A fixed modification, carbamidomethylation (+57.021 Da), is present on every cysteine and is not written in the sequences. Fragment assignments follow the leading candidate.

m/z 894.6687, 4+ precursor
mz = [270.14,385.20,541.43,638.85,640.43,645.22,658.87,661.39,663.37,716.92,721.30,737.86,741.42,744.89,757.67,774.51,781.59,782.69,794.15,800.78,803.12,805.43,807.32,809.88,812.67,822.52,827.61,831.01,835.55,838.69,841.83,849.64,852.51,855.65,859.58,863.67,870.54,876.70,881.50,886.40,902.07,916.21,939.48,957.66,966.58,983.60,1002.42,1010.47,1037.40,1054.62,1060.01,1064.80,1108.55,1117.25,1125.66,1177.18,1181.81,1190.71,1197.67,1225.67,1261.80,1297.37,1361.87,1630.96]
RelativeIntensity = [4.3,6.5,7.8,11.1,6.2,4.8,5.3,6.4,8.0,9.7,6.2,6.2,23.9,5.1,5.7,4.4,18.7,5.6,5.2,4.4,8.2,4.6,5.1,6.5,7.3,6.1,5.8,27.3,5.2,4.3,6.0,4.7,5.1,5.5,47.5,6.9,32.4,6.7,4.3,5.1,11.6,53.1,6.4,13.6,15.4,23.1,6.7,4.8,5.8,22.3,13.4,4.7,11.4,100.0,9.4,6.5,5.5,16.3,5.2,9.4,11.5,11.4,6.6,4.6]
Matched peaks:
y4	385.20
y5 +R	541.43
y6 +V	640.43
y7 +T	741.42
y8 +E	870.54
y9 +L	983.60
y10 +A	1054.62
y11 +A	1125.66
b14²⁺	716.92
b15²⁺ +E	781.59
b16²⁺ +V	831.01
b17²⁺ +G	859.58
b18²⁺ +I	916.21
b22²⁺	1117.25
b23²⁺ +F	1190.71
b25²⁺ +AA	1261.80
b26²⁺ +A	1297.37
y3-H2O	270.14
b19-H2O²⁺	957.66
b19²⁺ or y9-NH3	966.58
Possible sequences:
#1 VADEHGEAANDHADEVGITADDFAAALETVRPATP 99%
Mods: none
Molecular formula: C151H231N43O58
Error: +0.2 ppm
Backbone bonds with an ion: 15 of 34
Stretches of unproven order: V1-D14, T19-D22, P32-P35

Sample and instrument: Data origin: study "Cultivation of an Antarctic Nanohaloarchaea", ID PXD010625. The sample: run type: fraction series; organism: Candidatus Nanohaloarchaeum antarcticus with Halorubrum lacusprofundi (enrichment co-culture); material: cells (whole cell protein extract); extract: SDS-PAGE gel slice, in-gel trypsin digest; fraction: gel slice 95-175 kDa. Cleaved with trypsin. Spectrometer: Orbitrap Fusion Lumos. Fragment tolerance: 0.5 m/z.